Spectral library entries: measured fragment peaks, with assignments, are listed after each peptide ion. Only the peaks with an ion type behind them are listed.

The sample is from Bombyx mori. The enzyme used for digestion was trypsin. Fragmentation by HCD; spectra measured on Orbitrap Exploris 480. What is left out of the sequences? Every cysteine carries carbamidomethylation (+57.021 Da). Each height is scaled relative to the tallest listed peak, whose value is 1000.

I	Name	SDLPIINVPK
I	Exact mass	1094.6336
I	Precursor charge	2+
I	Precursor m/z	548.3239
m/z	Relative intensity	ion
129.10	709	y1-H2O
147.11	542	y1
175.07	307	a2
203.07	660	b2
244.17	930	y2
390.75	842	y7(2+)
570.36	636	y5
683.45	387	y6
780.50	1000	y7
Assignment confidence: very strong, 99%

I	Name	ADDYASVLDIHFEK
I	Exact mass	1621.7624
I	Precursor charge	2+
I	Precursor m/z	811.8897
m/z	Relative intensity	ion
159.08	133	a2
187.07	298	b2
207.11	96	YA-CO internal
235.11	96	YA internal
251.10	353	DY-CO internal
258.15	98	y2-H2O
279.10	181	DY internal
285.14	182	HF internal
302.10	1000	b3
350.14	106	DYA internal
366.18	95	DIH internal
394.12	100	DDY internal
437.17	267	a4
465.16	162	b4
479.26	89	LDIH internal
560.28	486	y4
673.37	296	y5
788.40	233	y6
901.48	392	y7
1000.55	188	y8
1087.58	548	y9
1158.62	353	y10
Assignment confidence: very strong, 99%

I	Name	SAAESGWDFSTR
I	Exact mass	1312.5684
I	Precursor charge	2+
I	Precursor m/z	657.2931
m/z	Relative intensity	ion
143.08	48	AA internal
159.08	762	b2
159.09	104	immonium W
173.09	170	AE-CO internal
175.12	216	y1
201.09	289	AE internal
207.11	126	FS-CO internal
230.11	366	b3
235.11	94	FS internal
276.17	46	y2
288.12	81	AES internal
359.16	59	b4
363.20	84	y3
510.27	371	y4
625.30	325	y5
811.38	213	y6
868.40	517	y7
937.42	54	y8-H2O
955.43	1000	y8
1066.46	110	y9-H2O
1084.47	344	y9
1155.51	266	y10
Assignment confidence: very strong, 99%

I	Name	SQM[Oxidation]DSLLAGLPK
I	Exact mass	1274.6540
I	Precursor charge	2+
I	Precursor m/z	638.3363
m/z	Relative intensity	ion
147.11	411	y1
171.11	69	GL internal
199.07	130	b2-NH3
201.12	70	SL internal
216.10	481	b2
226.16	141	y2-H2O
244.17	1000	y2
263.07	81	M[Oxidation]D internal
357.25	62	y3
414.27	209	y4
485.31	256	y5
598.39	186	y6
711.48	102	y7
798.51	154	y8
913.54	212	y9
996.58	208	y10-CH4SO
1060.57	172	y10
Assignment confidence: very strong, 99%

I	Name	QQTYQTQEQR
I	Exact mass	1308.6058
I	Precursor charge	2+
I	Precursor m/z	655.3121
m/z	Relative intensity	ion
136.08	478	immonium Y
175.12	364	y1
239.11	358	b2-H2O
240.10	488	b2-NH3
257.12	203	b2
286.15	71	y2-NH3
292.13	70	YQ internal
303.18	392	y2
340.16	116	b3-H2O
341.15	465	b3-NH3
358.17	79	b3
432.22	179	y3
543.26	72	y4-NH3
560.28	269	y4
631.28	64	b5-H2O
644.31	95	y5-NH3
646.31	946	p-H2O(2+)
661.33	991	y5
771.38	127	y6-H2O
772.36	303	y6-NH3
789.39	792	y6
952.45	583	y7
1053.50	1000	y8
1164.53	63	y9-NH3
Assignment confidence: very strong, 99%

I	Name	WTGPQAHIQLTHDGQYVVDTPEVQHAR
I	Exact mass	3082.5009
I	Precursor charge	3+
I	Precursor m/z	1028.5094
m/z	Relative intensity	ion
327.14	104	b3-H2O
383.22	133	y3
511.28	132	y4
610.34	169	y5
743.37	180	b13(2+)
771.88	107	b14(2+)
778.36	149	b7
827.40	138	b15-NH3(2+)
835.91	396	b15(2+)
891.45	135	b8
908.93	156	b16-NH3(2+)
917.44	410	b16(2+)
937.49	816	y8
958.46	117	b17-NH3(2+)
1016.51	126	b18(2+)
1019.51	105	b9
1022.84	165	p-NH3(3+)
1052.52	836	y9
1074.03	126	b19(2+)
1151.58	1000	y10
1222.12	146	y21(2+)
1233.64	119	b11
1250.65	515	y11
1370.69	114	b12
1413.72	353	y12
1598.80	197	y14
1713.84	119	y15
Assignment confidence: very strong, 99%